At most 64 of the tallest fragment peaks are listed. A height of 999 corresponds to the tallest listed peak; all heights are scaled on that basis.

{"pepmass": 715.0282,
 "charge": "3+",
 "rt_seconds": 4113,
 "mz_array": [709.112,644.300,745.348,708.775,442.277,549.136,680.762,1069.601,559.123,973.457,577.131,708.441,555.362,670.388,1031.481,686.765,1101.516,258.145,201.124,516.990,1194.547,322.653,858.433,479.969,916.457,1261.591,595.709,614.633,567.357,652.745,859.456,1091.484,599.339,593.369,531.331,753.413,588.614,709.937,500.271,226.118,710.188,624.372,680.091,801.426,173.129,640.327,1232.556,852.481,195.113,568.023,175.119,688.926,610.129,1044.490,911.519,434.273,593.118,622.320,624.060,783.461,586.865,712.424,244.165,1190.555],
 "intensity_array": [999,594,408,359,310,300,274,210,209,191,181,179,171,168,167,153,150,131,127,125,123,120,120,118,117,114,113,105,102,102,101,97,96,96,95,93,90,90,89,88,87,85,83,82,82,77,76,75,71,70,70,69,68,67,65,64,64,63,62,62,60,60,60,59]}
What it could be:
1) TGVLEVLAQMGADITPENER (prob. 0.99)
Molecular formula: C90H151N25O33S
Explained intensity: 25%
Bonds covered: 13 of 19
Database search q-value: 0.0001
Protein: 3-phosphoshikimate 1-carboxyvinyltransferase (aroA, Q59975)
Location: 282-301
Stretches of unproven order: T1-V3, L4-E5, P16-E19
Labelled peaks: 175.119 -> y1; 258.145 -> b3; 322.653 -> y5++; 500.271 -> b5; 599.339 -> b6; 644.300 -> y5; 712.424 -> b7; 745.348 -> y6; 783.461 -> b8; 858.433 -> y7; 911.519 -> b9; 973.457 -> y8; 1044.490 -> y9; 1101.516 -> y10; 1232.556 -> y11

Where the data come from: Biological source: Synechocystis sp. PCC 6803 substr. GT-I. Sample details: strain: PCC 6803 substrain GT-I; material: cells; medium: BG-11; setting: turbidostat photobioreactor, artificial day-night light regime, 7% CO2. The peptides come from proteins digested with trypsin. Fragmentation: HCD; instrument: Q Exactive HF.